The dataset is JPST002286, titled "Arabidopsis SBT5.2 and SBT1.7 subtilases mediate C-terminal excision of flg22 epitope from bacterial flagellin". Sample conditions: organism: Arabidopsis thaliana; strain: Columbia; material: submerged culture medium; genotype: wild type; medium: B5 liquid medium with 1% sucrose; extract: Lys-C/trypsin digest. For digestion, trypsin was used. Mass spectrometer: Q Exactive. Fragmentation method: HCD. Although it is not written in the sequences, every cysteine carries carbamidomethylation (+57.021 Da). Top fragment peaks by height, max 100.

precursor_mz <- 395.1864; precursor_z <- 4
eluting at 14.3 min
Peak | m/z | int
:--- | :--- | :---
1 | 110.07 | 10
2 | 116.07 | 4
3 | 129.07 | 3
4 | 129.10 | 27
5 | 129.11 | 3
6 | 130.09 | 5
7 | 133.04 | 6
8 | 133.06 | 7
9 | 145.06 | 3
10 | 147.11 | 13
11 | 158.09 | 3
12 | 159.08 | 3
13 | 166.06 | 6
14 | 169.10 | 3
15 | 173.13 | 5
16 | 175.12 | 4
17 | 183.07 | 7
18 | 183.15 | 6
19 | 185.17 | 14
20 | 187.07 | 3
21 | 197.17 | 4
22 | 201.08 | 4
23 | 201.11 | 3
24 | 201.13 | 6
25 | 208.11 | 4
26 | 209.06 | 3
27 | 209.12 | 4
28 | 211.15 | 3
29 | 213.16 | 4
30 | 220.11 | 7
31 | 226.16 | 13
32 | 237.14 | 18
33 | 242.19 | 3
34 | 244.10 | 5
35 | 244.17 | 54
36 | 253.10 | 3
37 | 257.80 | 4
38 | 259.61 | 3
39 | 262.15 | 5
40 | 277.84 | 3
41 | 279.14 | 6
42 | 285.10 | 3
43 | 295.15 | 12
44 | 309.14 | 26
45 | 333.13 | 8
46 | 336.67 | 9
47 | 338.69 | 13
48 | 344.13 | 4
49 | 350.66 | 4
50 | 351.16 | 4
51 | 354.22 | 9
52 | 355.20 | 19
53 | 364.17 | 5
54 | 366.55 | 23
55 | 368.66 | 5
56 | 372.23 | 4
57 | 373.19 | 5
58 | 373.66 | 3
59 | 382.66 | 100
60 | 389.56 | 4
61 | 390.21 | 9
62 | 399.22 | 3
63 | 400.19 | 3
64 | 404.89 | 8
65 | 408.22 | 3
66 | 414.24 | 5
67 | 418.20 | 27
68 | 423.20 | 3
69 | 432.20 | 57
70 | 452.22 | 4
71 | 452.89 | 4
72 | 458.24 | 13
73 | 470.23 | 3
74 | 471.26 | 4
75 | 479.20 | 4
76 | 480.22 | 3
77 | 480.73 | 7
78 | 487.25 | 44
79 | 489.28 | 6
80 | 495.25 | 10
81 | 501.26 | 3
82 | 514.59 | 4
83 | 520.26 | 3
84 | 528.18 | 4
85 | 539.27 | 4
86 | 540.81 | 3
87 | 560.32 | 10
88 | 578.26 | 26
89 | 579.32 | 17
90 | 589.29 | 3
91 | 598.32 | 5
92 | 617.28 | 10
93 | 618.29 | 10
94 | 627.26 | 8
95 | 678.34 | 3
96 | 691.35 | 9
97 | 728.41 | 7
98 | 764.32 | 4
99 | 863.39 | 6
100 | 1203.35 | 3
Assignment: VHDAGHM(ox)VPMDQPK [very strong, 99%]
Elemental formula: C66H104N20O21S2 | Monoisotopic mass: 1576.7126 Da | Error: +2.4 ppm | Cleavages seen: 11 of 13 | Order not shown by the fragments: V1-H2, D3-A4
Labelled peaks: 110.07 immonium H, 129.07 int(AG), 129.10 y1-H2O, 130.09 y1-NH3, 147.11 y1, 159.08 int(DA-CO), 187.07 int(DA), 226.16 y2-H2O, 237.14 b2, 244.10 int(DQ), 244.17 y2, 253.10 int(HD), 309.14 b6^2, 344.13 int(PMD), 354.22 y3-H2O, 355.20 y3-NH3, 372.23 y3, 373.66 b7-H2O^2, 382.66 b7^2, 423.20 b4, 432.20 b8^2, 470.23 y4-NH3, 480.22 b5, 480.73 b9^2, 487.25 y4, 578.26 y10^2, 617.28 b6, 618.29 y5, 764.32 b7, 863.39 b8